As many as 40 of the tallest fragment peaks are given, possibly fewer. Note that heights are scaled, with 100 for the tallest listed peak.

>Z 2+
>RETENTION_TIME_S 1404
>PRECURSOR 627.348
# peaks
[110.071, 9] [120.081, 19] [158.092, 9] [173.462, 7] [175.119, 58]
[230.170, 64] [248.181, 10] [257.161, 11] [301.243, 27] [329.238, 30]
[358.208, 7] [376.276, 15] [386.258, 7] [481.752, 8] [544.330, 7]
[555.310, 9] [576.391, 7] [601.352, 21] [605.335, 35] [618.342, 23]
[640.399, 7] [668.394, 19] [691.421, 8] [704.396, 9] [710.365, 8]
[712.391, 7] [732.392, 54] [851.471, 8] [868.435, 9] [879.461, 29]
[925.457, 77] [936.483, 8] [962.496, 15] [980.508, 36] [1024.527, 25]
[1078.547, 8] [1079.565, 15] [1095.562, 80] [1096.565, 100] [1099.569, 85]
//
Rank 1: (tmt)-VGGTGMFTVR, very strong
Mods: a TMT 6/10/11-plex tag on the N-terminus
Formula: C52[13C]4H93N14[15N]O15S
Matched intensity: 53%
Bonds covered: 8 of 9
Protein match: Uromodulin (UMOD, P07911)
Protein positions: 450-459
Species: Homo sapiens
Precursor neutral mass: 1252.681 Da
Residues whose order the peaks leave open: G3-T4
Peak labels:
- y9, 925.46
- intact tag, 230.17
- y1, 175.12
- b6, 732.39
- b8, 980.51
- b1, 329.24
- b7, 879.46
- a1, 301.24
- p-H2O++, 618.34
- b5, 601.35
- imm. F, 120.08
- b8-H2O, 962.50
- y2-NH3, 257.16
- y8, 868.44
- a6, 704.40
- y1-NH3, 158.09
- a7, 851.47
- y6, 710.37
- y3-NH3, 358.21
- b4, 544.33
- b2, 386.26

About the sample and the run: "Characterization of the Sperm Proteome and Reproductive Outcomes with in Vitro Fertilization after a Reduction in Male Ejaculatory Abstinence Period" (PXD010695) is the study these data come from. Taxon: Homo sapiens. Proteolysis was carried out with trypsin. Setup: Orbitrap Fusion, HCD.